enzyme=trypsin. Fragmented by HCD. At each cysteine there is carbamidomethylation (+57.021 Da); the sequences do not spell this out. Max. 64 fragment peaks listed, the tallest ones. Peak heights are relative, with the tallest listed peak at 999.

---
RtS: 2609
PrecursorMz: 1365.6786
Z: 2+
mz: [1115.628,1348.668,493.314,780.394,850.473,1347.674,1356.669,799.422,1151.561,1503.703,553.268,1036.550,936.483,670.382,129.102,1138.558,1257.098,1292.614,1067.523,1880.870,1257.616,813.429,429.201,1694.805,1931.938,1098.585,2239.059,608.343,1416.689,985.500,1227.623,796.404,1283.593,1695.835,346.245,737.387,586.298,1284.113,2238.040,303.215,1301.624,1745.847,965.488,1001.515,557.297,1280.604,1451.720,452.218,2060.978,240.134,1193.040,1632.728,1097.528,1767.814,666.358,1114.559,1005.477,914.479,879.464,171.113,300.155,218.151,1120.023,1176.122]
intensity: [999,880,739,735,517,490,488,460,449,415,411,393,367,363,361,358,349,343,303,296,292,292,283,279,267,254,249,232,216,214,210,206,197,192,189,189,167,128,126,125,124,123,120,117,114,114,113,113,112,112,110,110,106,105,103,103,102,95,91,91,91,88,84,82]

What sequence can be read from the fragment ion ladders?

The uncharged mass of the precursor at m/z 1365.6786 (2+) is 2729.343 Da.

The y series is read from the C-terminus and starts from water plus a proton (19.018):
y2 218.151: +199.133 = maybe A + K; order not shown
y3 346.245: +128.094 = K
y4 493.314: +147.069 = F
y5 608.343: +115.029 = D
y6 737.387: +129.044 = E
y7 850.473: +113.086 = L/I
y8 965.488: +115.015 = D
y? 1151.561: +186.073 = maybe W, or A + D, or E + G; order not shown
y? 1416.689: +265.128 = maybe H + Q; order not shown
y? 1503.703: +87.014 = S
y? 1632.728: +129.025 = E
From the final y ion to the whole peptide (MH+): 1097.62 = residues left unassigned

b-ion ladder, read starting at the N-terminus, from a single proton (1.007):
b2 171.113: +170.106 = maybe A + V, or G + L/I; order not shown
b3 300.155: +129.042 = E
b4 429.201: +129.046 = E
b5 557.297: +128.096 = K
b6 670.382: +113.085 = L/I
b7 799.422: +129.040 = E
b8 985.500: +186.078 = W
b9 1098.585: +113.085 = L/I
b10 1227.623: +129.038 = E
b12 1451.720: +224.097 = maybe H + S; order not shown
b14 1694.805: +243.085 = maybe D + Q, or E + N, or G + W; order not shown
b? 1880.870: +186.065 = maybe W, or A + D, or E + G; order not shown
b? 2238.040: +357.170 = residues left unassigned

Joining the ladders at b 1451.720 and y 1416.689: 137.05 = H
Joining the ladders at b 1451.720 and y 1151.561: 128.08 = Q
Joining the ladders at b 1694.805 and y 1151.561: 115.01 = D
Joining the ladders at b 1694.805 and y 965.488: 71.06 = A

Partial sequence: {170.106}EEKLEWLESHQDADLEDFK{199.133}. Read L as L or I.

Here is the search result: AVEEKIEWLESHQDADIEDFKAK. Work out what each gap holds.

AV weighs 170.106, for the gap of 170.106.
AK weighs 199.132, for the gap of 199.133.
The whole peptide comes to 2729.318 Da, against 2729.343 measured.

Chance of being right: 99%
Ions assigned: 493.314 = y4, 850.473 = y7, 1356.669 = precursor-H2O 2+, 799.422 = b7, 1151.561 = y10, 1503.703 = y13, 1036.550 = y9, 670.382 = b6, 129.102 = y1-H2O, 1257.098 = b21 2+, 1292.614 = b22 2+, 1880.870 = b16, 429.201 = b4, 1694.805 = b14, 1931.938 = y16, 1098.585 = b9, 2239.059 = b19 isotope, 608.343 = y5, 1416.689 = y12, 985.500 = b8, 1227.623 = b10, 1283.593 = b22-H2O 2+, 346.245 = y3, 737.387 = y6, 1284.113 = b22-NH3 2+, 2238.040 = b19, 1745.847 = y15, 965.488 = y8, 557.297 = b5, 1280.604 = y21 2+, 1451.720 = b12, 2060.978 = y17, 1193.040 = b20 2+, 1632.728 = y14, 171.113 = b2, 300.155 = b3, 218.151 = y2